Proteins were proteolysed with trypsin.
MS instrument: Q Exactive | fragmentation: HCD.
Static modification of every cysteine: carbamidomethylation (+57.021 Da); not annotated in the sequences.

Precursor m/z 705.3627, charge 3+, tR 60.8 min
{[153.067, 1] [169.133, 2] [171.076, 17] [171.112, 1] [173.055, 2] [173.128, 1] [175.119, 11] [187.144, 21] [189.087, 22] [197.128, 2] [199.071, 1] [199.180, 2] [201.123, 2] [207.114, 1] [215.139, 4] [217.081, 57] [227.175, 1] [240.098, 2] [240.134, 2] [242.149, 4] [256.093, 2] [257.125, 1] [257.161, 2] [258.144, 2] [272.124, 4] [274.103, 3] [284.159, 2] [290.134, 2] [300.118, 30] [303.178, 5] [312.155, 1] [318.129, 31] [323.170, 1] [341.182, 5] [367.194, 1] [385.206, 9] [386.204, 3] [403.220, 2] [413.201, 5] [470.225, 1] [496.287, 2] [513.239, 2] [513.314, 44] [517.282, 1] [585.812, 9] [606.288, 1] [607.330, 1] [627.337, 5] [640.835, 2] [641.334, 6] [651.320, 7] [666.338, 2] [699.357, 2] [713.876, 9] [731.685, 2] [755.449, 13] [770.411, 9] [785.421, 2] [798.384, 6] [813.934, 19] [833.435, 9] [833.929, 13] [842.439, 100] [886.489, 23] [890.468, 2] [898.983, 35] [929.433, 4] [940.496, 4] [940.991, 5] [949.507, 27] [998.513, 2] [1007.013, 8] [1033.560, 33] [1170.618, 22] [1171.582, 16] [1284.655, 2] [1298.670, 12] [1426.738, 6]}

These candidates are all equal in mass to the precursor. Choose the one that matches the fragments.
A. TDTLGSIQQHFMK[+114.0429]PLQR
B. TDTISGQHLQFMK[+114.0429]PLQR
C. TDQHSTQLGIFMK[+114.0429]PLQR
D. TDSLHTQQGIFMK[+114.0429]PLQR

Best fit: A

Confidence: very strong
Ions assigned: [(842.44, "y13++"), (217.08, "b2+"), (513.31, "y4+"), (898.98, "y14++"), (1033.56, "y7+"), (318.13, "b3+"), (300.12, "b3-H2O+"), (949.51, "y15++"), (886.49, "y6+"), (189.09, "a2+"), (1170.62, "y8+"), (187.14, "int(TL-CO)"), (813.93, "y12++"), (833.93, "y13-NH3++"), (755.45, "y5+"), (1298.67, "y9+"), (175.12, "y1+"), (585.81, "y8++"), (713.88, "y10++"), (833.44, "y13-H2O++"), (770.41, "y11++"), (1007.01, "y16++"), (1426.74, "y10+"), (641.33, "y9-NH3++"), (413.20, "b4-H2O+"), (940.99, "y15-NH3++"), (303.18, "y2+"), (215.14, "int(TL)"), (242.15, "int(IQ)"), (940.50, "y15-H2O++"), (386.20, "int(GSIQ)"), (201.12, "int(SI)"), (240.13, "int(LGS-H2O)"), (998.51, "y16-NH3++"), (290.13, "a3+"), (699.36, "precursor-H2O+++"), (890.47, "y14-NH3++"), (258.14, "int(LGS)"), (197.13, "int(TL-H2O)"), (257.16, "y4++"), (496.29, "y4-NH3+"), (173.13, "int(SI-CO)"), (606.29, "b11-NH3++"), (199.07, "b2-H2O+"), (517.28, "y7++"), (470.23, "b5-H2O+"), (257.13, "int(QQ)"), (171.11, "int(LG)")]